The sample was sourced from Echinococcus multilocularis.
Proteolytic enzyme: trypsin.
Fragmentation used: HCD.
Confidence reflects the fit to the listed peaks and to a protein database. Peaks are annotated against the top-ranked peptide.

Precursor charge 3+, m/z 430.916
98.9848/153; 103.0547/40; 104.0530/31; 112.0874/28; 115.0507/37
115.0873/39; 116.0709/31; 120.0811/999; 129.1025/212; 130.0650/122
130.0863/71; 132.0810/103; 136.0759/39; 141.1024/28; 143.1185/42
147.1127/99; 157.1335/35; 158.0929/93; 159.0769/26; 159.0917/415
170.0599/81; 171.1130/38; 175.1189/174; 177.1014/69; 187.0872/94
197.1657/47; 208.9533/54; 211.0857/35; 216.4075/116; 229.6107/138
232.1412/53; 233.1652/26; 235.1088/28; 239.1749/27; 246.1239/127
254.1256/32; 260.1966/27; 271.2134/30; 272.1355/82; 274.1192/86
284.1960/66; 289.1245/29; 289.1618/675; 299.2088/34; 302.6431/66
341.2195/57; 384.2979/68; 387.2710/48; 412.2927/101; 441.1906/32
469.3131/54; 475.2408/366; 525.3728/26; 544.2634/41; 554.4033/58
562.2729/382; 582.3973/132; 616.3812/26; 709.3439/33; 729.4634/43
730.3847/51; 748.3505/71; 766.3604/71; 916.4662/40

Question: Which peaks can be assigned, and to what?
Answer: 112.09 imm(R-NH3), 115.05 int(GG), 120.08 imm(F), 141.10 b3-H2O++, 143.12 int(LG-CO), 158.09 y1-NH3, 159.09 imm(W), 171.11 int(LG), 175.12 y1, 229.61 y4-NH3++, 232.14 y2, 235.11 int(FS), 246.12 int(SW-CO), 271.21 a3, 272.14 y3-NH3, 274.12 int(SW), 284.20 int(LGI), 289.16 y3, 299.21 b3, 341.22 int(GILG), 384.30 a4, 412.29 b4, 475.24 y4, 525.37 b5, 544.26 y5-H2O, 554.40 a6, 562.27 y5, 582.40 b6, 709.34 y6, 729.46 b7, 748.35 y7-H2O, 766.36 y7

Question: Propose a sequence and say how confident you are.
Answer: KLGILGFSWGGR
Posterior probability: 99%
Close rivals: n/a